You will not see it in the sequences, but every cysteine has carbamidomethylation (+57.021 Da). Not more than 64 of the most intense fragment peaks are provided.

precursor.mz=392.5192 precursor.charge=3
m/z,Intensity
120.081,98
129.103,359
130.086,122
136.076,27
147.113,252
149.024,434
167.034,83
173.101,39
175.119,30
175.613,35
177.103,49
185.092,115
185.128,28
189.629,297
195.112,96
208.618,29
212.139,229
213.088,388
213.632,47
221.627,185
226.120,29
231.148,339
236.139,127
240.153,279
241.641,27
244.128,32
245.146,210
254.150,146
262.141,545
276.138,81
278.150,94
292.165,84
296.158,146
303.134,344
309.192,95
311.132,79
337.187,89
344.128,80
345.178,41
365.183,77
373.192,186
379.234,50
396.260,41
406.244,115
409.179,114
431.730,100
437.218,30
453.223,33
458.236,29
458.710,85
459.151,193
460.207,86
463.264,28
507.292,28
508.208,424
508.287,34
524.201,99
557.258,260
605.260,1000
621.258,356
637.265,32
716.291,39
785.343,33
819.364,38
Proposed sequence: MKPPTPDM[Oxidation]DK
Confidence in the match: medium
Could also be: M[Oxidation]KPPTPDMDK - very low
The peaks do not settle the modification site.
Taxon: Trichoplusia ni
Explained peaks (top candidate):
147.113 → y1
262.141 → y2
409.179 → y3
524.201 → y4
621.258 → y5
311.132 → y5^2
819.364 → y7
458.710 → y8^2
278.150 → b5^2
129.103 → y1-H2O
130.086 → y1-NH3
244.128 → y2-H2O
345.178 → y3-CH4SO
460.207 → y4-CH4SO
557.258 → y5-CH4SO
437.218 → b4-NH3

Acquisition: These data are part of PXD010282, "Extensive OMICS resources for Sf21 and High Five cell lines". Species in the dataset: Spodoptera frugiperda and Trichoplusia ni. Conditions of this sample: strain: High Five; material: cells; extract: tryptic peptides, high pH reversed-phase prefractionated; method: MaxQuant Andromeda peak list, HCD FTMS. The proteins had been digested by trypsin. The peak lists were processed by MaxQuant, which moves fragments of known charge to their 1+ m/z.